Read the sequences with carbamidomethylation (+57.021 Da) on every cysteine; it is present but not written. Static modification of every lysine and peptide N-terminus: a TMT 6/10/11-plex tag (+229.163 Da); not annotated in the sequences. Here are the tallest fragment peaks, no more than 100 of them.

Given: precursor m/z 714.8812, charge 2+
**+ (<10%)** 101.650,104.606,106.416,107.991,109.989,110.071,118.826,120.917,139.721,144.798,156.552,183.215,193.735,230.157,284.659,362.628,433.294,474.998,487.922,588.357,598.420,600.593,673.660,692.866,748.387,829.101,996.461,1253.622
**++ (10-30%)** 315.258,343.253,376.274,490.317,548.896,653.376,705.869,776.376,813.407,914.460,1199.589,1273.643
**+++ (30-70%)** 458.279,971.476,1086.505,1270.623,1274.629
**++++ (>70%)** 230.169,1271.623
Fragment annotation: 376.274 = y1, 433.294 = y2, 490.317 = y3, 653.376 = y4, 813.407 = y5, 914.460 = y6, 971.476 = y7, 1086.505 = y8, 343.253 = b1, 458.279 = b2, 776.376 = b5, 996.461 = b7, 315.258 = a1, 748.387 = a5, 705.869 = parent-H2O(2+), 230.169 = tag ion
Peptide candidates: {"IDGTCYGGK": 0.99}
Elemental formula: C56[13C]8H103N13[15N]2O19S; Monoisotopic mass: 1427.7484 Da; Backbone bonds with an ion: 8 of 8; Order taken from the database: none

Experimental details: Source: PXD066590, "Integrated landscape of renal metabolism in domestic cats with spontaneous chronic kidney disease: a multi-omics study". The biological source of the sample is Felis catus. The sample: material: kidney cortex. The protein sample was treated with trypsin for digestion. Data were collected on Orbitrap Fusion Lumos.